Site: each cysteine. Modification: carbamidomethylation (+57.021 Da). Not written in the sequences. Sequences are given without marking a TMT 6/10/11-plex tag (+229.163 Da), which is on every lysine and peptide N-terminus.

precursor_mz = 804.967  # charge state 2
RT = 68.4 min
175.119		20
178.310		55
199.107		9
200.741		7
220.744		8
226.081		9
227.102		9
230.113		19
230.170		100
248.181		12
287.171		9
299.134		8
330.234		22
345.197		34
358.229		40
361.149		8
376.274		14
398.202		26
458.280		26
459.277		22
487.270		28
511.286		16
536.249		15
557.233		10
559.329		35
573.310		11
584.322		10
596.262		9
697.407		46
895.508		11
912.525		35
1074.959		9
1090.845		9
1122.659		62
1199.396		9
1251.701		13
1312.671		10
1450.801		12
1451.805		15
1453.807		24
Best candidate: QEPIPTAQLVQR (0.99)
Mods: only the fixed ones; Molecular formula: C68[13C]4H122N19[15N]O21; Calculated monoisotopic mass: 1607.9198 Da; Matched intensity: 53%; Protein: Proteasome subunit alpha type-2 (Psma2, P49722); Protein positions: 102-113; Protein's organism: Mus musculus; Cleavage: one end was not made by the enzyme
Peak identities: 175.119 is y1, 912.525 is y8, 1122.659 is y10, 1251.701 is y11, 358.229 is b1, 487.270 is b2, 584.322 is b3, 697.407 is b4, 895.508 is b6, 330.234 is a1, 459.277 is a2, 398.202 is int PTAQ, 511.286 is int PTAQL, 230.170 is cleaved tag

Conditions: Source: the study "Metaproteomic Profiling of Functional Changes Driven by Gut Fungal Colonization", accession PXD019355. Taxon: Mus musculus. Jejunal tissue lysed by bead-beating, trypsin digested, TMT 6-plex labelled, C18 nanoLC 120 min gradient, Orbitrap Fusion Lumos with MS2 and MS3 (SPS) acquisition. Digestion: trypsin. Fragmentation was carried out by HCD, with Orbitrap Fusion Lumos as the instrument.